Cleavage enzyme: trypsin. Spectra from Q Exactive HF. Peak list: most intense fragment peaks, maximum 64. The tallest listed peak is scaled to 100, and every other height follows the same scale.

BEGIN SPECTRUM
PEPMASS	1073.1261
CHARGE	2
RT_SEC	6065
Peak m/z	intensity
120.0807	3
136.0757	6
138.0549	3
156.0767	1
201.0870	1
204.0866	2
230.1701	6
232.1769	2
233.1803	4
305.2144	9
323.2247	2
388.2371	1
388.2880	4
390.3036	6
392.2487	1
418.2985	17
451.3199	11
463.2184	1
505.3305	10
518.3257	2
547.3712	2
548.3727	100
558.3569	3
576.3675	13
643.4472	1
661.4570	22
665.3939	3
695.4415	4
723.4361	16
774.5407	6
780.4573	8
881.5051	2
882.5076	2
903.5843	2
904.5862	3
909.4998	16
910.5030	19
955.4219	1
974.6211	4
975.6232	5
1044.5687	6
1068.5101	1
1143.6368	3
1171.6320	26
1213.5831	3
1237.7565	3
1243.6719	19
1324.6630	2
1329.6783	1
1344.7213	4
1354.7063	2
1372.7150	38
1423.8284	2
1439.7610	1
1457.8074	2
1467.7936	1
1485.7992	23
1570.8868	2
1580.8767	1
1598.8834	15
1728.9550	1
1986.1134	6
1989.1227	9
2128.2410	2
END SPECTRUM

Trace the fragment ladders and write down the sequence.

For the precursor at m/z 1073.1261 in charge state 2+, the neutral mass is 2144.238 Da.

y series, read from the C-terminus, beginning at water plus a proton (19.018):
y1 451.3199: +432.3021 = K(+304.21)
y2 548.3727: +97.0528 = P
y3 661.4570: +113.0843 = L/I
y4 774.5407: +113.0837 = L/I
y5 903.5843: +129.0436 = E
y6 974.6211: +71.0368 = A
Between the last y ion and the whole peptide (MH+): 1170.62 = an unresolved gap

The b-ion series, read from the N-terminus, with a start of 1.007 (one proton):
b1 418.2985: +417.2912 = L/I with the terminal +304.21
b2 505.3305: +87.0320 = S
b3 576.3675: +71.0370 = A
b4 723.4361: +147.0686 = F
b5 780.4573: +57.0212 = G
b6 909.4998: +129.0425 = E
b8 1171.6320: +262.1322 = a gap consistent with V + Y

Reading, N- to C-terminus: [+304.2071]-LSAFGE[262.1322]AELLPK[+304.2071] (unresolved stretches are given as masses). Any L could be I.

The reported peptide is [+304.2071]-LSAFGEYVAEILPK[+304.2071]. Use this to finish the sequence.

262.1322 = YV (calculated 262.132)
Peptide mass: 2144.238 Da (calculated).

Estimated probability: 99%
Peak annotations:
* 120.0807 = imm. F
* 136.0757 = imm. Y
* 201.0870 = internal AE
* 305.2144 = cleaved tag
* 390.3036 = a1
* 418.2985 = b1
* 451.3199 = y1
* 463.2184 = internal EYVA
* 505.3305 = b2
* 548.3727 = y2
* 558.3569 = b3-H2O
* 576.3675 = b3
* 643.4472 = y3-H2O
* 661.4570 = y3
* 695.4415 = a4
* 723.4361 = b4
* 774.5407 = y4
* 780.4573 = b5
* 881.5051 = a6
* 903.5843 = y5
* 909.4998 = b6
* 974.6211 = y6
* 1143.6368 = a8
* 1171.6320 = b8